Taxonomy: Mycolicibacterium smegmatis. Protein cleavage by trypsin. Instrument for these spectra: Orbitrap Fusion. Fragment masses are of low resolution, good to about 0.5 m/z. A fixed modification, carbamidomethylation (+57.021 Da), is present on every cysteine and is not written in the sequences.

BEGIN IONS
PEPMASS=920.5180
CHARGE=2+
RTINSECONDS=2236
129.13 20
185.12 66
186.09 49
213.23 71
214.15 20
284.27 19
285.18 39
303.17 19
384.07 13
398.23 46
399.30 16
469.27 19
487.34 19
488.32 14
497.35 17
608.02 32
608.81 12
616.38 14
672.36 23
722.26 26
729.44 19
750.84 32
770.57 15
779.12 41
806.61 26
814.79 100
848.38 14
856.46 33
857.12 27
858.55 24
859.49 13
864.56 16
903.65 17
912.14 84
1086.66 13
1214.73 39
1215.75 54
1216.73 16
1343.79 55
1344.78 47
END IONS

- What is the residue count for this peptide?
  17 residues.

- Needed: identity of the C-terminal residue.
  Lysine (K).

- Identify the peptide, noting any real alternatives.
  LVANVEGGNKELEALRK (99%)

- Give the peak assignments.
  [(303.17, "y2"), (487.34, "y4"), (616.38, "y5"), (729.44, "y6"), (858.55, "y7"), (1214.73, "y11"), (608.02, "y11++"), (1343.79, "y12"), (672.36, "y12++"), (779.12, "y14++"), (814.79, "y15++"), (213.23, "b2"), (284.27, "b3"), (398.23, "b4"), (497.35, "b5"), (129.13, "y1-H2O"), (285.18, "y2-H2O"), (185.12, "a2"), (469.27, "a5 or y4-H2O"), (859.49, "y7 isotope"), (1344.78, "y12 isotope")]